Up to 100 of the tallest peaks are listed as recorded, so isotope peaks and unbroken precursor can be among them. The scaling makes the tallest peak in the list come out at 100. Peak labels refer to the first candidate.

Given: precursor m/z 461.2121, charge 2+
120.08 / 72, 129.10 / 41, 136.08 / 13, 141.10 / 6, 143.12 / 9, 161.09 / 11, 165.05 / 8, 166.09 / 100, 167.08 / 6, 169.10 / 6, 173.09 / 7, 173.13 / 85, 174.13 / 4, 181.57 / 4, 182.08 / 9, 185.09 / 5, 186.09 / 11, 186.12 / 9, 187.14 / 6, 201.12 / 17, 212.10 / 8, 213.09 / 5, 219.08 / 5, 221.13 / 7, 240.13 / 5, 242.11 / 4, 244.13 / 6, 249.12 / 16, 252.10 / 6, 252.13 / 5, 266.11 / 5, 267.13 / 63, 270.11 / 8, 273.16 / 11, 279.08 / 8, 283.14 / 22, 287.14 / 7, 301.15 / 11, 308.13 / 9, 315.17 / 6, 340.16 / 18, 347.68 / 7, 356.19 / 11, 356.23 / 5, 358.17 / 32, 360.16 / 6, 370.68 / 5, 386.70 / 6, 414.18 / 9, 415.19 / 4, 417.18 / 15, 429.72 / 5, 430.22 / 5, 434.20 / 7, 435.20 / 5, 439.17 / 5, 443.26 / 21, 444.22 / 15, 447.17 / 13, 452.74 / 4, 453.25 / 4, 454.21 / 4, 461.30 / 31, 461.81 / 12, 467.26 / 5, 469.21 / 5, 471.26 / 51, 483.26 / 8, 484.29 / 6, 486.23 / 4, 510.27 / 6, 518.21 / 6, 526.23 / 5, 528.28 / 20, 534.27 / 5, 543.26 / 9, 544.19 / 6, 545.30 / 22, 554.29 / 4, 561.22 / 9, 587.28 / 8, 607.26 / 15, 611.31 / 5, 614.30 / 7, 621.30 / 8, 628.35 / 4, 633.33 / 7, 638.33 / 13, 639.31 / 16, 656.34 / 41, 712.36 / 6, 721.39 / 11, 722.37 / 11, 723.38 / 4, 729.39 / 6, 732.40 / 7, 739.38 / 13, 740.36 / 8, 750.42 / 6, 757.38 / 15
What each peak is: 161.09 is y2+ +AA, 308.13 is y3+ +M[Oxidation], 439.17 is y4+ +M, 607.26 is y6+ +PA, 201.12 is b2+ +SI, 315.17 is b3+ +N, 483.26 is b5+ +PA, 614.30 is b6+ +M, 244.13 is y3-CH4SO+, 543.26 is y6-CH4SO+, 173.13 is a2+, 174.13 is a2+ isotope
Assignment: SINPAMM[Oxidation]AA
Est. probability: 70%
Neutral mass: 920.410 Da

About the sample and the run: The sample originates from Homo sapiens. Protein digestion was performed with chymotrypsin. The instrument was Orbitrap Eclipse, and the fragmentation method was HCD.